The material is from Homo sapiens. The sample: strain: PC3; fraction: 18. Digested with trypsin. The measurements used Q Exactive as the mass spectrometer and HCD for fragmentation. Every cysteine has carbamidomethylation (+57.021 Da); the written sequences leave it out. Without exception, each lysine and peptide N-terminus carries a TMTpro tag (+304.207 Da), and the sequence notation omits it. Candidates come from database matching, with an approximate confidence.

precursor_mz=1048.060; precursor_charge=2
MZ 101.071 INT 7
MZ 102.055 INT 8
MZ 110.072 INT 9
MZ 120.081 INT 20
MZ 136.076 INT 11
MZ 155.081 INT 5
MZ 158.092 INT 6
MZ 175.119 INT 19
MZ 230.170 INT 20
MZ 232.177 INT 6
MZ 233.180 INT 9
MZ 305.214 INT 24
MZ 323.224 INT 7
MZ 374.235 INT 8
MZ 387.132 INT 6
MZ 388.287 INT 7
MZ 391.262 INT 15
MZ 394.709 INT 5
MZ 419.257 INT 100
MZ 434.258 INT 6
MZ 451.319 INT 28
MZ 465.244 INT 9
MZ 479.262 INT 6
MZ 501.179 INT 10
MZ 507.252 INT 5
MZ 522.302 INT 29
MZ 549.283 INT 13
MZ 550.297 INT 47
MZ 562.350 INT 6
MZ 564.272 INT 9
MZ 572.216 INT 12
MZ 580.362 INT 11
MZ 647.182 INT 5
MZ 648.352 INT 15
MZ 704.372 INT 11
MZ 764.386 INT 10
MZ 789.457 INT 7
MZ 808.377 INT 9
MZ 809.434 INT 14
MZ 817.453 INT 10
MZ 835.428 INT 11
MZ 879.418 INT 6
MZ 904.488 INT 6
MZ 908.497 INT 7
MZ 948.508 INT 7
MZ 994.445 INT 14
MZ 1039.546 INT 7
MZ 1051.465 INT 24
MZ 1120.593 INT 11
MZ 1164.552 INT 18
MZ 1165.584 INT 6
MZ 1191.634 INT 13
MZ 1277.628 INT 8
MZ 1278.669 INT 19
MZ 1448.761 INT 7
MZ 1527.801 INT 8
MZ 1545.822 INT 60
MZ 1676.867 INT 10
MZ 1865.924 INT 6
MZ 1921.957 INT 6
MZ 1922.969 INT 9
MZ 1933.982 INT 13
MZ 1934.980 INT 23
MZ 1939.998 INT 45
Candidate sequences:
1. NMPGLSAATLASLGGTSSR, 99%
Chemical formula: C81[13C]7H152N24[15N]2O30S
Theoretical neutral mass: 2094.1064 Da
Matched intensity: 50%
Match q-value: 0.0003
Species: Homo sapiens
Neutral mass: 2094.105 Da
Residues whose order the peaks leave open: A8-T9, S12-L13, G15-S18
What each peak is: 419.257 b1, 1545.822 y17, 550.297 b2, 522.302 a2, 305.214 tag ion, 175.119 y1, 1278.669 y14, 391.262 a1, 1191.634 y13, 835.428 y9, 704.372 b4, 1120.593 y12, 1676.867 y18, 764.386 y8, 817.453 b5, 564.272 y6, 1527.801 y17-H2O, 948.508 y10, 1039.546 parent-NH3^2+, 789.457 a5, 1448.761 y16, 904.488 b6, 158.092 y1-NH3, 155.081 internal PG, 507.252 y5